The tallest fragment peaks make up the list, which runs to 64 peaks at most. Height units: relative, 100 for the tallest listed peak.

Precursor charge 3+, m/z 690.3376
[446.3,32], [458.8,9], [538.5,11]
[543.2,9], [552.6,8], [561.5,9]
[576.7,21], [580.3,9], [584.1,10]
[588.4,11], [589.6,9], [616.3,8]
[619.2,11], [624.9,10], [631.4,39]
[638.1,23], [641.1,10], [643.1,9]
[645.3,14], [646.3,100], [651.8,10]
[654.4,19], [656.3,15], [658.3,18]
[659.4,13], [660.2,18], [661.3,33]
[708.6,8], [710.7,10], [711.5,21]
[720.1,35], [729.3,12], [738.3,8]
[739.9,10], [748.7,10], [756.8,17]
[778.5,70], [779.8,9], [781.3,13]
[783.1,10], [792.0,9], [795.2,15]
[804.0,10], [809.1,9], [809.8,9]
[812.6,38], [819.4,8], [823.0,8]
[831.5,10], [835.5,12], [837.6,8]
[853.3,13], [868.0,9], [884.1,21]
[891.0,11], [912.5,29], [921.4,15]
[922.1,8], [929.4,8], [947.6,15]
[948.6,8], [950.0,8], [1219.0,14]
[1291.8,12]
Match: NMGPRPGAPS(fo)QGLFGQPSSR (moderate, 80%)
Fragment matches:
[446.3,32] y4, [458.8,9] unassigned, [538.5,11] unassigned
[543.2,9] unassigned, [552.6,8] unassigned, [561.5,9] b11(2+)
[576.7,21] unassigned, [580.3,9] unassigned, [584.1,10] unassigned
[588.4,11] unassigned, [589.6,9] unassigned, [616.3,8] unassigned
[619.2,11] unassigned, [624.9,10] unassigned, [631.4,39] y6
[638.1,23] unassigned, [641.1,10] unassigned, [643.1,9] unassigned
[645.3,14] unassigned, [646.3,100] b13(2+), [651.8,10] unassigned
[654.4,19] unassigned, [656.3,15] unassigned, [658.3,18] unassigned
[659.4,13] unassigned, [660.2,18] unassigned, [661.3,33] unassigned
[708.6,8] unassigned, [710.7,10] unassigned, [711.5,21] unassigned
[720.1,35] b14(2+), [729.3,12] unassigned, [738.3,8] unassigned
[739.9,10] unassigned, [748.7,10] b15(2+) or y15-18(2+), [756.8,17] unassigned
[778.5,70] y7, [779.8,9] unassigned, [781.3,13] b8
[783.1,10] unassigned, [792.0,9] unassigned, [795.2,15] unassigned
[804.0,10] unassigned, [809.1,9] unassigned, [809.8,9] unassigned
[812.6,38] b16(2+), [819.4,8] unassigned, [823.0,8] unassigned
[831.5,10] unassigned, [835.5,12] y16(2+), [837.6,8] unassigned
[853.3,13] unassigned, [868.0,9] unassigned, [884.1,21] y17(2+)
[891.0,11] unassigned, [912.5,29] y18(2+), [921.4,15] unassigned
[922.1,8] unassigned, [929.4,8] unassigned, [947.6,15] unassigned
[948.6,8] unassigned, [950.0,8] unassigned, [1219.0,14] unassigned
[1291.8,12] b13

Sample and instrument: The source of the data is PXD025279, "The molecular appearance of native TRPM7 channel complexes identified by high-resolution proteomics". Digested with trypsin. MS/MS acquired on LTQ Orbitrap Elite. Fragment m/z values are accurate only to about 0.5.